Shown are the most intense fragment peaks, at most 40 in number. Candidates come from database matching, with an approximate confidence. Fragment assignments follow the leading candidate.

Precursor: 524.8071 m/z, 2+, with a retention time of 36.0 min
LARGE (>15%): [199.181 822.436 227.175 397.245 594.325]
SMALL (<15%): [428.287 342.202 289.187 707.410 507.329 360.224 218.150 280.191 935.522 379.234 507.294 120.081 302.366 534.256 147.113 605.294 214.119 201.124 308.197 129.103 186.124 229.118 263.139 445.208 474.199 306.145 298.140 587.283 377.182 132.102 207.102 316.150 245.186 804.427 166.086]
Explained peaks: 120.08 -> Imm-F; 129.10 -> y1-H2O; 147.11 -> y1; 199.18 -> a2; 201.12 -> y2-NH3; 214.12 -> internal-AAA; 218.15 -> y2; 227.18 -> b2; 229.12 -> internal-ID; 289.19 -> y3; 298.14 -> internal-DLS-H2O; 306.15 -> internal-SFA; 316.15 -> internal-DLS; 342.20 -> b3; 360.22 -> y4; 377.18 -> internal-SFAA; 507.29 -> y5; 594.33 -> y6; 707.41 -> y7; 804.43 -> y8-H2O; 822.44 -> y8; 935.52 -> y9
Call: LIDLSFAAAK
Confidence: very high
Modifications: none | Formula: C49H81N11O14 | Calculated monoisotopic mass: 1047.5964 Da | Precursor mass error: +3.0 ppm | Bonds covered: 9 of 9 | Measured neutral mass: 1047.600 Da

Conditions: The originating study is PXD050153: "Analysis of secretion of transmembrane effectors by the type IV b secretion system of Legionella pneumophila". Origin (species): Legionella pneumophila. Proteolytic enzyme: trypsin. Instrument used: Q Exactive. Fragmentation used: HCD.